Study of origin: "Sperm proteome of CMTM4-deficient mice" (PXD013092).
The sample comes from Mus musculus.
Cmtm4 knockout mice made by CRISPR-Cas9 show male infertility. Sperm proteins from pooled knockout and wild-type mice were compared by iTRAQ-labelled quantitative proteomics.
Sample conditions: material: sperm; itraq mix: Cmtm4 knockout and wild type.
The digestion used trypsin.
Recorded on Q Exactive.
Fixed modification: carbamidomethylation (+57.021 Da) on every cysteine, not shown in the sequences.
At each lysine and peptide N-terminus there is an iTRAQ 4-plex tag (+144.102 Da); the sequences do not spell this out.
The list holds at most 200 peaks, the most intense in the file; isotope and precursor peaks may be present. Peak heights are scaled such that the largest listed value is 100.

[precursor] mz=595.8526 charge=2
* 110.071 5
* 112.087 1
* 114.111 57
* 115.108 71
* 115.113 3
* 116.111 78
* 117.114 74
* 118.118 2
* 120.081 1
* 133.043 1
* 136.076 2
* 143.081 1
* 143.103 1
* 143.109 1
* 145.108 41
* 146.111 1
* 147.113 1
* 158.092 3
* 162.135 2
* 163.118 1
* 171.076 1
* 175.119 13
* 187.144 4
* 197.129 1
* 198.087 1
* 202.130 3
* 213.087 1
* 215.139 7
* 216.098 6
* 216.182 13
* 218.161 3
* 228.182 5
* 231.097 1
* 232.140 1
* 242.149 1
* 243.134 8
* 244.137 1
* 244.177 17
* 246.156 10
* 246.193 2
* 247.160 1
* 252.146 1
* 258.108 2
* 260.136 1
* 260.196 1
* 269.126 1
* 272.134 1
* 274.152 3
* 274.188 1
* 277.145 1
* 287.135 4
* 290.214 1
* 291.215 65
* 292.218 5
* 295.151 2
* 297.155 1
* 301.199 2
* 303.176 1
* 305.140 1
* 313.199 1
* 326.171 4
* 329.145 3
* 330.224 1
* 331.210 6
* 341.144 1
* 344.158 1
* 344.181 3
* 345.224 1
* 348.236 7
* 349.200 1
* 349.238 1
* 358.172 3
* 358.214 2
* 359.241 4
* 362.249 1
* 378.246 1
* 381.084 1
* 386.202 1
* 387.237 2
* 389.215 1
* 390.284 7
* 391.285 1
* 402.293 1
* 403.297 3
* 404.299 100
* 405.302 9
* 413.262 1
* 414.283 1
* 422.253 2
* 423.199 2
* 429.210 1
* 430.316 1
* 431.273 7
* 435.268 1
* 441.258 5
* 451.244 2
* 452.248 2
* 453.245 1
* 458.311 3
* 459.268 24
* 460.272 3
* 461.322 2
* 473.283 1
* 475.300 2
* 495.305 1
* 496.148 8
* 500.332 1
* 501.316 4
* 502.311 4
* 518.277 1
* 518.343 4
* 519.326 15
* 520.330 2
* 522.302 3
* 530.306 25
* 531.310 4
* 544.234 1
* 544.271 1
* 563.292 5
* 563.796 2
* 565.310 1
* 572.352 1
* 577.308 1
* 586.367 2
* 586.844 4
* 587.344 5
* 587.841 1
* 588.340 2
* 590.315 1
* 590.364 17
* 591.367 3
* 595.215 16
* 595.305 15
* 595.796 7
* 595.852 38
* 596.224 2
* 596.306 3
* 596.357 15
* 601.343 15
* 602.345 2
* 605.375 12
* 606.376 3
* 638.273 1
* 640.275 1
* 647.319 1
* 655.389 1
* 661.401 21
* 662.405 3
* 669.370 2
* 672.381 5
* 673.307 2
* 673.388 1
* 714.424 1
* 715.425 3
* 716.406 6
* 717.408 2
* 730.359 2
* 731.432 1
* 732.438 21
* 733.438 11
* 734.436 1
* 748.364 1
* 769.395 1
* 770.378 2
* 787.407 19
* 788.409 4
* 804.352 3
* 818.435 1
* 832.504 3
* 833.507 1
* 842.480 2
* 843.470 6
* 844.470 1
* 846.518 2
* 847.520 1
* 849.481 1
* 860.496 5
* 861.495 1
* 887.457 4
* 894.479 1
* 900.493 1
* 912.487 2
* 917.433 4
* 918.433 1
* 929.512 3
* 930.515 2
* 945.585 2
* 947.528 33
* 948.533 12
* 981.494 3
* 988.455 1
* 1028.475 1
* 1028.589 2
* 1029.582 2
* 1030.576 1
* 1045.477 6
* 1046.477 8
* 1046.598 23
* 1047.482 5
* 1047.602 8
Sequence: VSQAAADLK (99%)
Mods: only the fixed ones | Molecular formula: C46[13C]6H91N13[15N]2O16 | Monoisotopic mass: 1189.6910 Da | Intensity explained: 71% | Bond coverage: 8 of 8 | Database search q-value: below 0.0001 | Protein's organism: Mus musculus | Order not fixed by the main ion series: none
Peak assignments: reporter (114.111), reporter (115.108), reporter (115.113), reporter (116.111), reporter (117.114), reporter M+1 (118.118), AA internal (143.081), cleaved tag (145.108), cleaved tag M+1 (146.111), SQ-H2O internal (198.087), SQ internal (216.098), a1 (216.182), b1 (244.177), AAD internal (258.108), SQA-H2O internal (269.126), y1-NH3 (274.188), SQA internal (287.135), y1 (291.215), y1 M+1 (292.218), b2-H2O (313.199), AAAD internal (329.145), b2 (331.210), SQAA internal (358.172), y2 (404.299), y2 M+1 (405.302), a3 (431.273), b3-H2O (441.258), b3 (459.268), b3 M+1 (460.272), y3-H2O (501.316), a4 (502.311), y3 (519.326), y3 M+1 (520.330), b4 (530.306), b4 M+1 (531.310), y4-H2O (572.352), prec-H2O^2+ (586.844), prec-NH3^2+ (587.344), prec-NH3^2+ M+1 (587.841), prec-NH3^2+ M+2 (588.340), y4 (590.364), y4 M+1 (591.367), prec^2+ (595.852), prec^2+ M+1 (596.357), b5 (601.343), b5 M+1 (602.345), y5 (661.401), y5 M+1 (662.405), b6 (672.381), b6 M+1 (673.388), y6-H2O (714.424), y6 (732.438), y6 M+1 (733.438), y6 M+2 (734.436), b7-H2O (769.395), b7-NH3 (770.378), b7 (787.407), b7 M+1 (788.409), y7-H2O (842.480), y7-NH3 (843.470), y7-NH3 M+1 (844.470), y7 (860.496), y7 M+1 (861.495), b8 (900.493), y8-H2O (929.512), y8-H2O M+1 (930.515), y8 (947.528), y8 M+1 (948.533)